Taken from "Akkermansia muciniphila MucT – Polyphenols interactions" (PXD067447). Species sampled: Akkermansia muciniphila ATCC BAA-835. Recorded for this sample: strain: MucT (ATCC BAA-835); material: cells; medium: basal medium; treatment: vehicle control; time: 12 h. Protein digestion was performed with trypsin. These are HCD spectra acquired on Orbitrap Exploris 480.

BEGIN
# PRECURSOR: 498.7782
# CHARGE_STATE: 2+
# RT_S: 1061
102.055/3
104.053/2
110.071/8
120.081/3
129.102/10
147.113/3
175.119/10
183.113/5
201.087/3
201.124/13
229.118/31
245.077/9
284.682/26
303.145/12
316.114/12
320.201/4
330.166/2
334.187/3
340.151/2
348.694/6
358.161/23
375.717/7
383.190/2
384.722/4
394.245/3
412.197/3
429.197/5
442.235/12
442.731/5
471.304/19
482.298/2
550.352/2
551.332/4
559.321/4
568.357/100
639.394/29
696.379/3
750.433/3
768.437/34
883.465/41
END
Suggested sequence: IDEAPPAKR (confidence 0.99)
Elemental formula: C43H73N13O14
Intensity explained: 84%
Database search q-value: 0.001
Precursor neutral mass: 995.542 Da
Annotation:
mz,ion
102.055,Imm-E
175.119,y1
201.087,internal EA
201.124,a2
229.118,b2
245.077,internal DE
284.682,y5++
316.114,internal DEA
320.201,y6++
330.166,a3
340.151,b3-H2O
358.161,b3
375.717,y7-H2O++
384.722,y7++
394.245,internal PPAK
429.197,b4
442.235,y8++
471.304,y4
551.332,y5-NH3
568.357,y5
639.394,y6
750.433,y7-H2O
768.437,y7
883.465,y8